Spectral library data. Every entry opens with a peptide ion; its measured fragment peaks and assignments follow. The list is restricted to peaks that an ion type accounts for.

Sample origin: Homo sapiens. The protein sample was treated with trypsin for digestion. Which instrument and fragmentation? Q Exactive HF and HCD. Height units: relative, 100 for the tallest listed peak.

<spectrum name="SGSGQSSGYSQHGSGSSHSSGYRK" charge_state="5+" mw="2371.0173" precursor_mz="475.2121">
<mz>129.102 136.076 145.061 147.076 147.112 175.072 186.088 193.097 216.098 221.091 232.093 271.104 289.115 312.130 417.172 417.715 449.545 521.241 575.596 576.773 594.603 605.283 605.787 610.332 623.616 664.812 665.298 673.816 697.363</mz>
<intensity>35 100 63 35 16 13 22 50 11 29 16 25 15 9 18 10 27 38 16 12 53 47 50 31 39 17 11 47 70</intensity>
<ann>"y1-H2O" "immonium Y" "b2" "int. SS-CO" "y1" "int. SS" "int. GQ" "int. GY-CO" "int. QS" "int. GY" "b3" "b4-H2O" "b4" "int. SSH" "b5" "y7++" "y13+++" "y15+++" "y16+++" "y11++" "y17+++" "y12++" "y12++ 13C" "y5" "y18+++" "y13-H2O++" "y13-NH3++" "y13++" "y6"</ann>
</spectrum>
Match confidence: 99%

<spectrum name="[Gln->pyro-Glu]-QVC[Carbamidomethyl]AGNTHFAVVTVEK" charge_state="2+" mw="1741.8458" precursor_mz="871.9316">
<mz>129.102 130.086 133.043 147.113 173.128 201.123 258.146 276.156 371.139 375.224 442.176 476.272 575.341 833.331 851.350 863.422 892.512 998.414 1029.578 1069.453 1140.524 1168.526 1267.596 1350.635</mz>
<intensity>98 22 48 100 30 40 63 77 67 49 27 93 27 28 41 37 34 46 29 73 25 92 24 42</intensity>
<ann>"y1-H2O" "y1-NH3" "immonium C(cam)" "y1" "int. VT-CO" "int. VT" "y2-H2O" "y2" "b3" "y3" "b4" "y4" "y5" "b8-H2O" "b8" "parent-NH3++" "y8" "b9" "y9" "b10" "a11" "b11" "b12" "b13-H2O"</ann>
</spectrum>
Match confidence: 99%

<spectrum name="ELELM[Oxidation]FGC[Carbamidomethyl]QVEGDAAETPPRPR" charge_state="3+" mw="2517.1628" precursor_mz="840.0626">
<mz>175.119 215.139 225.123 243.134 261.126 272.172 311.693 354.166 362.217 372.176 467.250 485.259 497.775 583.800 614.284 622.379 648.321 697.855 723.428 753.373 761.884 841.903 861.905 870.409 943.943 985.459 994.544 1017.463 1042.001 1074.004 1074.509</mz>
<intensity>9 63 26 29 6 7 17 19 7 22 16 7 20 15 6 14 13 8 9 7 14 18 6 85 100 33 11 31 33 12 22</intensity>
<ann>"y1" "a2" "b2-H2O" "b2" "int. LM[Oxidation]" "y2" "y5++" "b3-H2O" "y6++" "b3" "b4-H2O" "b4" "y9++" "y11++" "b5-H2O" "y5" "y12++" "y13++" "y6" "y14-NH3++" "y14++" "y15++" "y16-NH3++" "y16++" "y17++" "y18-CH4SO++" "y9" "y18++" "y19-CH4SO++" "y19++" "y19++ 13C"</ann>
</spectrum>
Match confidence: 99%

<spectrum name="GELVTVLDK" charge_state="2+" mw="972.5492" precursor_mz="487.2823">
<mz>129.102 130.087 147.113 159.076 187.071 262.140 300.155 375.223 575.342 674.410 787.495</mz>
<intensity>23 16 29 18 29 45 14 47 100 78 20</intensity>
<ann>"y1-H2O" "y1-NH3" "y1" "a2" "b2" "y2" "b3" "y3" "y5" "y6" "y7"</ann>
</spectrum>
Match confidence: 99%